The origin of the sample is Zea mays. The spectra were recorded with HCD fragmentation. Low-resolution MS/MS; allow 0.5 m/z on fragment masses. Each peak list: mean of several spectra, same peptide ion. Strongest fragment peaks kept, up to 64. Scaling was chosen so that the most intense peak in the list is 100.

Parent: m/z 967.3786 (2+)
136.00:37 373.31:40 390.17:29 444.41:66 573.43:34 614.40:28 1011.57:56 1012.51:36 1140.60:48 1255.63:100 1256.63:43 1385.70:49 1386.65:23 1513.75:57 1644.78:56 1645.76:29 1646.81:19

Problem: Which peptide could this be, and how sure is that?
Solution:
1) C(cam)EMEEDEDC(cam)YEALLK, 0.99

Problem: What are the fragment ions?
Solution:
136.00  Y immonium
373.31  y3
444.41  y4
573.43  y5
1011.57  y8
1012.51  y8 isotope
1140.60  y9
1255.63  y10
1256.63  y10 isotope
1513.75  y12
1644.78  y13
1645.76  y13 isotope

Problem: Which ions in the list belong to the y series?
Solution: y3, y4, y5, y8, y9, y10, y12 and y13.

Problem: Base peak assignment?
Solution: m/z 1255.63: y10, the last 10 residues (DEDCYEALLK), charge 1+.

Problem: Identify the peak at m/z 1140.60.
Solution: The annotation at m/z 1140.60 is y9, which stands for the last 9 residues (EDCYEALLK), charge 1+.